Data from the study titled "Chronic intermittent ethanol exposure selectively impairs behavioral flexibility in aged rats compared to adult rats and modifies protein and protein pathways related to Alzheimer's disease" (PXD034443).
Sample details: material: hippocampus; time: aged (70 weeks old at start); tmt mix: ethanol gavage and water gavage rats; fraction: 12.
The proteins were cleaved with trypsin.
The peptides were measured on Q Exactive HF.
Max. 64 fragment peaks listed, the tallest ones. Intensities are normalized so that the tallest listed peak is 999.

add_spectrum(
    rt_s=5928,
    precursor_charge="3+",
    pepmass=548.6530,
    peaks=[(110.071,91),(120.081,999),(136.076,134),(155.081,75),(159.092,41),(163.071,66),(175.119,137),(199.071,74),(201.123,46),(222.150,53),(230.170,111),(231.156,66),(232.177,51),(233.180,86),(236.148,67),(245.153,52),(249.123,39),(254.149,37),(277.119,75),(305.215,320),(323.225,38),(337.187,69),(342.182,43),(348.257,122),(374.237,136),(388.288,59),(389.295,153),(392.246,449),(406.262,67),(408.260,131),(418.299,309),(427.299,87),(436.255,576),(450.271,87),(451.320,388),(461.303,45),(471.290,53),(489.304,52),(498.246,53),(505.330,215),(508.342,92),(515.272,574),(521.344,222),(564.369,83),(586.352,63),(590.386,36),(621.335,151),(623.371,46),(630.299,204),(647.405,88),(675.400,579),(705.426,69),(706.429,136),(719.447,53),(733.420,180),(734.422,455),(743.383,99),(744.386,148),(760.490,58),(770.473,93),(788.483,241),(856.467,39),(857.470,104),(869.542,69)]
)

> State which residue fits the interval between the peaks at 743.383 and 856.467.
With a residue mass of 113.084, leucine or isoleucine (L/I) matches the gap of 113.084.

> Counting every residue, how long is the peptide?
11 amino acid residues.

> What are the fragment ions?
imm W	159.092
y1	175.119
intact tag	305.215
b1	418.299
y4-NH3	498.246
y4	515.272
y5	630.299
a3	647.405
b3	675.400
y6	743.383
a4	760.490
b4-H2O	770.473
b4	788.483
y7	856.467

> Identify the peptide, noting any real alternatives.
[TMTpro]-LEQLLLDGPWR
Chance of being right: 99%
Runners-up: nothing close

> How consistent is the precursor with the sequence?
That is an error of +0.3 ppm, since the calculated m/z is 548.6529.

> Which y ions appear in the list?
y1, y4, y5, y6 and y7.

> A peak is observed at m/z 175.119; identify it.
Identity of m/z 175.119: y1 - the last residue (R), charge 1+.